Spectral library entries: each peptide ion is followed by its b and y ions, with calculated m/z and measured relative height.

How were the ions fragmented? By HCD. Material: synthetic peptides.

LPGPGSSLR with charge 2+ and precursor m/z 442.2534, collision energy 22
175.1190 8 y1
211.1441 70 b2
268.1656 29 b3
288.2030 2 y2
308.6743 64 y6++
337.1850 114 y7++
365.2183 2 b4
375.2350 7 y3
385.7114 999 y8++
422.2398 2 b5
462.2671 9 y4
509.2718 1 b6
519.2885 28 y5
596.3038 1 b7
616.3413 60 y6
673.3628 203 y7
709.3879 4 b8
770.4155 45 y8

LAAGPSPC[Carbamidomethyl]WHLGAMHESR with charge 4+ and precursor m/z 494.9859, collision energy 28
175.1190 116 y1
185.1284 438 b2
256.1656 27 b3
262.1510 112 y2
264.6299 30 y4++
313.1870 33 b4
330.1501 21 y5++
391.1936 37 y3
461.8730 27 y11+++
494.2239 417 y12+++
519.2509 103 y9++
523.2346 146 y13+++
528.2525 84 y4
555.5855 435 y14+++
574.5927 274 y15+++
612.2905 91 y10++
740.8323 999 y12++
784.3483 289 y13++
787.3516 233 y7
832.8746 84 y14++
861.3854 86 y15++
900.4356 95 y8
1037.4945 32 y9

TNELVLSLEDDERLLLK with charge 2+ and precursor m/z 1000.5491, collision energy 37
147.1128 72 y1
216.0979 595 b2
260.1969 60 y2
345.1405 999 b3
373.2809 23 y3
458.2245 346 b4
486.3650 25 y4
557.2930 92 b5
642.4661 102 y5
665.8643 19 y11++
670.3770 9 b6
722.4063 19 y12++
771.5087 378 y6
771.9405 11 y13++
886.5356 156 y7
1001.5626 110 y8
1130.6052 151 y9
1243.6892 138 y10
1330.7213 344 y11
1443.8053 352 y12
1542.8738 140 y13
1655.9578 31 y14
1853.9855 8 b16

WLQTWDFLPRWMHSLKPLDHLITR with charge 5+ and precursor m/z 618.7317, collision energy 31
175.1190 149 y1
276.1666 109 y2
300.1707 354 b2
320.2005 321 y5++
389.2507 538 y3
477.2806 161 y12+++
482.7823 708 y8++
502.3347 262 y4
546.8298 234 y9++
639.3937 369 y5
646.8879 261 y11++
667.3719 999 y16+++
705.0666 402 y17+++
754.0894 475 y18+++
754.4206 745 y6
792.4317 868 y19+++
854.4581 429 y20+++
888.1407 679 y21+++
964.5574 852 y8

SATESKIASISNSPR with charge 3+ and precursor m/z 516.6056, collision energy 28
159.0764 314 b2
175.1190 35 y1
260.1241 54 b3
272.1717 61 y2
280.6430 96 y5++
337.1850 70 y6++
359.2037 119 y3
473.2467 341 y4
536.8091 68 y10++
538.2852 33 b11++
560.2787 999 y5
580.3251 268 y11++
604.2937 65 b6
644.8464 195 y12++
673.3628 175 y6
687.3490 29 b14++
695.3702 975 y13++
717.3777 118 b7
730.8888 58 y14++
760.3948 239 y7
788.4149 69 b8
831.4319 184 y8
875.4469 208 b9
944.5160 99 y9

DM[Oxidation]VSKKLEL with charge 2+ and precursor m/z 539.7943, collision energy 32
132.1019 132 y1
261.1445 91 y2
263.0696 999 b2
359.2289 29 y6++
362.1380 146 b3
374.2286 22 y3
408.7631 157 y7++
409.7257 58 b7++
449.1701 74 b4
474.2469 241 b8++
482.2808 242 y8++
502.3235 218 y4
577.2650 21 b5
630.4185 172 y5
705.3600 124 b6
717.4505 609 y6
816.5189 408 y7
818.4440 130 b7
947.4866 47 b8

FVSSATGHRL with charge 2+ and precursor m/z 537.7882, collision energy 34
132.1019 21 y1
247.1441 249 b2
288.2030 33 y2
292.1692 20 y5++
327.6877 26 y6++
334.1761 45 b3
371.2037 39 y7++
414.7198 117 y8++
425.2619 22 y3
464.2540 79 y9++
482.2834 127 y4
583.3311 206 y5
654.3682 230 y6
741.4002 240 y7
828.4323 999 y8
927.5007 57 y9